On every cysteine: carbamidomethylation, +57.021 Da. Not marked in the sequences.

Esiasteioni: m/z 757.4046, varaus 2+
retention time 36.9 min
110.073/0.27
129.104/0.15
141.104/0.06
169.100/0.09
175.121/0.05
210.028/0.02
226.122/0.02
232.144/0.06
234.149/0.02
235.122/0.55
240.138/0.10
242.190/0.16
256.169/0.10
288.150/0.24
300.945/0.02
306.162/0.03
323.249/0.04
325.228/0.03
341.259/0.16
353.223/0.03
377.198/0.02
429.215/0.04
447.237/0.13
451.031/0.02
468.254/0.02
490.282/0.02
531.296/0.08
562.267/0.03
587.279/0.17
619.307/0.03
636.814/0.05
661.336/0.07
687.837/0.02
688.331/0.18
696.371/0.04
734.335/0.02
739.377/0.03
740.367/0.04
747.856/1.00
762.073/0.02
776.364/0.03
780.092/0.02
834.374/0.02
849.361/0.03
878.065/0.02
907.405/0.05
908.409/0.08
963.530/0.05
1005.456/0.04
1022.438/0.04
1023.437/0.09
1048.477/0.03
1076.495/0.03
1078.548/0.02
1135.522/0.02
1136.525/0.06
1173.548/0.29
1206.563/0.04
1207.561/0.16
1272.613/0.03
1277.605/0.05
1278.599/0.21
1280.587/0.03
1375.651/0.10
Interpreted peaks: 175.121 is y_1 +R, 306.162 is y_2 +M, 619.307 is y_5 +GQQ, 734.335 is y_6 +D, 849.361 is y_7 +D, 1005.456 is y_9 +GV, 1076.495 is y_10 +A, 1173.548 is y_11 +P, 587.279 is y_11^2, 1272.613 is y_12 +V, 636.814 is y_12^2, 242.190 is b_2 +LK, 341.259 is b_3 +V, 323.249 is b_3-18, 468.254 is b_10-17^2, 661.336 is b_13-18^2, 226.122 is int. PAG, 325.228 is int. KVP
Potential peptides:
1) LKVPAGVDDGQQMR [0.99]
PTMs: none
Error: +15.0 ppm
Intensity explained: 22%
Bonds covered: 9 of 13
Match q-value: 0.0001
Observed mass: 1512.795 Da
Order not shown by the fragments: L1-K2, G6-V7, G10-Q12

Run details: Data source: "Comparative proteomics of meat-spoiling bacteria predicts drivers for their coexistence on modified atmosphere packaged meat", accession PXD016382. Sample details: material: bacterial cells; medium: meat simulation medium; time: exponential growth phase. The protease used was trypsin. Mass spectrometer Q Exactive HF-X, fragmentation HCD.